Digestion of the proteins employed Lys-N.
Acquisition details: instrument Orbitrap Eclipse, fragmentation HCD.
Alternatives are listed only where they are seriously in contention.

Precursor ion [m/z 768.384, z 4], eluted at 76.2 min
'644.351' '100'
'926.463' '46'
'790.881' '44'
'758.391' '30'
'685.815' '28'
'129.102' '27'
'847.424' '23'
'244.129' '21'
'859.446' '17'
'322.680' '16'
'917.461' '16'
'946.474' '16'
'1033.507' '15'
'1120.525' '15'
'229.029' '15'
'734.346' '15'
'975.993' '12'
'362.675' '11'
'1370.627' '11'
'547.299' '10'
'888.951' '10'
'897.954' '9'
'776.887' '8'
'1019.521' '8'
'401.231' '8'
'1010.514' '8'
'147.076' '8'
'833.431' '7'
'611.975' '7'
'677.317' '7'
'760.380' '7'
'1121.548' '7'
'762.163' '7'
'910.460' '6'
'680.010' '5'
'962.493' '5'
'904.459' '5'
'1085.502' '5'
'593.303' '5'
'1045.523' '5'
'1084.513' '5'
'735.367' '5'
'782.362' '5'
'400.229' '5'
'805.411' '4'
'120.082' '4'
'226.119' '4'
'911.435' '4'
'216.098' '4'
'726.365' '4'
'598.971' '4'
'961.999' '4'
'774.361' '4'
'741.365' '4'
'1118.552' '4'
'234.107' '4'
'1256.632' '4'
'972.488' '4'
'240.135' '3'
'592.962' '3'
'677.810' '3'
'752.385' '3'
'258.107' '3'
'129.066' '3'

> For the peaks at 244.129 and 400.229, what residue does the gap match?
The difference is 156.100, which corresponds to arginine (R), residue mass 156.101.

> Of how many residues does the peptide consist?
Its length is 27 residues.

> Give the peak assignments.
120.082 → imm F
129.066 → y1-H2O
147.076 → y1
216.098 → internal-TN
226.119 → y2-H2O
240.135 → b2-NH3
244.129 → y2
322.680 → y5 2+
400.229 → y3
401.231 → internal-PFR
547.299 → y4
598.971 → b15 3+
644.351 → y5
677.317 → b11-NH3 2+
680.010 → b18 3+
685.815 → b11 2+
734.346 → b12 2+
741.365 → y6-NH3
758.391 → y6
782.362 → b13-NH3 2+
790.881 → b13 2+
805.411 → b6
847.424 → b14 2+
859.446 → y7
888.951 → b15-H2O 2+
897.954 → b15 2+
917.461 → b16-H2O 2+
926.463 → b16 2+
946.474 → y8
972.488 → b8-H2O
975.993 → b17 2+
1010.514 → b18-H2O 2+
1019.521 → b18 2+
1033.507 → y9
1118.552 → b9
1120.525 → y10
1370.627 → b11

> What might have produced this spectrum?
#1 KQFC[+57.0215]LQNAQHDPLLTGVSSSTNPFRPQ, 0.99